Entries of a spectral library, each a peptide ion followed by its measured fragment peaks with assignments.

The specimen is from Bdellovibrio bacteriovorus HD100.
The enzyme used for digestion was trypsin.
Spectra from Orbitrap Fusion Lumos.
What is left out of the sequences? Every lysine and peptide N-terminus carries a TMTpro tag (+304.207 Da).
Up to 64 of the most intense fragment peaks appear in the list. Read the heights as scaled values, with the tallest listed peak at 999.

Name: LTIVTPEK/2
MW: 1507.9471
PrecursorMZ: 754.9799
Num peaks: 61
215.139 14 internal TI
226.825 86
230.169 115
232.177 26
233.179 40
304.231 10
305.214 139 intact tag
327.130 23
388.287 32
390.303 141 a_1
418.297 389 b_1
450.316 12
451.319 246 y_1
474.197 11
475.318 41
491.351 27 a_2
501.333 51 b_2-18
516.279 30
519.345 339 b_2
520.288 36
522.297 22
580.362 48 y_2
588.403 22
604.434 102 a_3
614.418 102 b_3-18
618.326 18
621.335 26
632.429 387 b_3
659.405 27 y_3-18
676.415 32
677.414 999 y_3
703.501 48 a_4
731.497 494 b_4
732.965 42
734.436 50
745.974 88 precursor-18^2
778.460 476 y_4
788.520 58
804.549 18 a_5
814.533 55 b_5-18
832.544 426 b_5
833.559 34
859.516 14 y_5-18
877.529 241 y_5
990.614 94 y_6
1058.639 47 b_7
1073.655 15 y_7-18
1076.649 14
1091.660 169 y_7
1122.671 12
1155.805 10
1204.748 39
1276.777 21
1279.790 61
1330.801 36
1333.811 29
1335.824 20
1347.818 227
1348.815 284
1351.825 372
1353.832 267
Confidence: almost certain, 99%

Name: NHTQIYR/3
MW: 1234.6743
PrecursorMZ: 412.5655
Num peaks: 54
110.071 600 immonium H
175.119 239 y_1
206.092 55
226.814 71
226.830 81
230.114 102 internal TQ
249.160 40
256.151 155
264.665 204
270.148 98 b_2-17^2
278.662 182 b_2^2
297.670 60
301.651 61
305.214 68 intact tag
306.183 101
320.180 165 b_3-18^2
321.155 171 y_2-17
329.185 82 b_3^2
338.182 213 y_2
384.210 84 b_4-18^2
391.262 128 a_1
393.215 71 b_4^2
400.214 185 y_6-18^2
400.886 218
406.562 154 precursor-18^3
419.257 999 b_1
440.208 100
451.266 301 y_3
511.745 43
520.755 44
528.321 72 a_2
529.268 54
539.288 67 b_2-17
556.316 91 b_2
561.313 86 y_4-18
562.299 226 y_4-17
579.325 532 y_4
619.319 36
636.348 57
639.357 30 b_3-18
645.337 26
662.366 52 y_5-18
663.349 21 y_5-17
680.299 26
680.372 449 y_5
690.357 53
721.243 16
745.337 15
799.420 52 y_6-18
800.409 17 y_6-17
817.430 79 y_6
931.476 38
983.155 17
1177.210 15
Confidence: almost certain, 99%

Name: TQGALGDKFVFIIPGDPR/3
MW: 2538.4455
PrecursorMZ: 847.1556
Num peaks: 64
226.812 45
226.828 100
230.170 52
232.177 36
255.145 42 y_2-17
270.109 22 internal PGD
272.171 999 y_2
305.215 51 intact tag
376.288 21
388.288 39
404.283 123
406.263 29 b_1
451.319 103
519.309 159
541.273 38 y_5
565.363 176
590.347 79
662.378 31 b_4
664.430 113
690.413 30 b_8^2
703.430 218
703.503 23
763.943 70 b_9^2
765.477 178
775.465 23 b_5
799.983 24
813.479 109 b_10^2
816.515 225
838.538 46
839.024 64
878.562 137
887.013 139 b_11^2
914.511 19 y_8
929.598 150
930.061 40
943.557 131 b_12^2
947.514 41 b_7
991.646 95
1000.099 64 b_13^2
1000.599 98 b_13^2 M+1
1012.628 64
1030.647 65
1104.733 40
1111.704 75
1135.155 55
1175.765 66
1190.172 29
1192.169 20
1243.761 20
1290.792 62
1389.848 19
1515.920 24
1521.928 18
1531.954 19
1532.936 126
1533.938 244
1536.955 49
1538.954 115
1562.966 17
1617.919 18
1725.970 18
1824.919 17
1839.032 19
2109.164 17
Confidence: almost certain, 99%

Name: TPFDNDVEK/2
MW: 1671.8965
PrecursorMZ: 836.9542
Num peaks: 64
217.133 28
226.825 188
230.170 146
232.177 55
233.180 80
243.436 23
248.193 22
305.214 230 intact tag
360.154 51 internal PFD
362.236 166
362.272 57
378.267 210 a_1
388.250 48
388.287 39
406.262 999 b_1
451.320 411 y_1
474.196 29 internal PFDN
562.350 44 y_2-18
571.211 22
572.197 25
580.362 281 y_2
589.224 124 internal PFDND
622.387 57 a_3
634.327 80 y_8^2
650.381 74 b_3
660.295 30
679.431 295 y_3
688.292 23 internal PFDNDV
745.530 29
765.409 284 b_4
794.457 101 y_4
800.311 25
814.942 59
817.333 48
827.948 111 precursor-18^2
879.453 59 b_5
891.476 34 y_5-17
908.502 306 y_5
963.440 39
994.479 266 b_6
1023.526 164 y_6
1035.473 25
1038.489 25
1093.547 116 b_7
1106.512 35
1107.511 100
1110.518 72
1112.532 54
1170.595 74 y_7
1222.592 111 b_8
1249.636 46 y_8-18
1267.648 639 y_8
1368.698 57
1440.724 44
1443.741 63
1493.752 25
1494.744 114
1497.762 53
1498.745 42
1500.766 52
1511.765 246
1512.767 470
1515.776 389
1517.788 264
Confidence: almost certain, 99%